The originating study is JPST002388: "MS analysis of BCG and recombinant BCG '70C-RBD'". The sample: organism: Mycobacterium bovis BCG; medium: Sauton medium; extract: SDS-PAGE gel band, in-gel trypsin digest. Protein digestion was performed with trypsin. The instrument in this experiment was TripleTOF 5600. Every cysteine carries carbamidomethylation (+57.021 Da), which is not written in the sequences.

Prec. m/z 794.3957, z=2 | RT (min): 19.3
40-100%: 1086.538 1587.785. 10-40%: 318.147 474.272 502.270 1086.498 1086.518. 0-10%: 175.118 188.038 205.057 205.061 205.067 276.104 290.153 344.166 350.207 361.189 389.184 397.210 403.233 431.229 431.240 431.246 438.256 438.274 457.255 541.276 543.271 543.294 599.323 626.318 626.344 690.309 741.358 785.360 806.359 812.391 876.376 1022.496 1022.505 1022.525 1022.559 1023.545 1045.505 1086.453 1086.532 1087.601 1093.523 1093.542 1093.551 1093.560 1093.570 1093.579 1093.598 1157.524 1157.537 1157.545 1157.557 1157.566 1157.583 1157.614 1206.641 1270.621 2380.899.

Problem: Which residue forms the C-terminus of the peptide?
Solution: Arginine, R.

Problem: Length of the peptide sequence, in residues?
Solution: It has 15 residues.

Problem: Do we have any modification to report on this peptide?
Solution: Yes. Reportable: oxidation on M2 and oxidation on M10.

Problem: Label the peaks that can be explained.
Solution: 175.118: y1 | 543.294: y5 | 690.309: y6 | 876.376: y8 | 1086.518: y10 | 1157.566: y11 | 1270.621: y12 | 205.061: b2 | 318.147: b3 | 431.229: b4 | 502.270: b5 | 599.323: b6 | 1045.505: b10 | 626.318: y6-CH4SO | 741.358: y7-CH4SO | 812.391: y8-CH4SO | 1022.525: y10-CH4SO | 1093.560: y11-CH4SO | 1206.641: y12-CH4SO | 438.274: b5-CH4SO | 290.153: a3 | 403.233: a4 | 474.272: a5 | 1587.785: precursor | 397.210: int PLAD | 1023.545: y10-CH4SO isotope

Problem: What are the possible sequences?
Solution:
1. GM[Oxidation]LLAPLADM[Oxidation]PAEAR (almost certain)

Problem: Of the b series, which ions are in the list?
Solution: b2, b3, b4, b5, b6 and b10.

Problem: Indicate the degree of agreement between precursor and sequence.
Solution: The deviation from the calculated m/z of 794.3971 is -1.8 ppm.

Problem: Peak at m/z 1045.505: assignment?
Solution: Peak at m/z 1045.505, assigned b10: the first 10 residues (GMLLAPLADM), charge 1+.

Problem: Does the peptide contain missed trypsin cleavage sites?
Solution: There are none.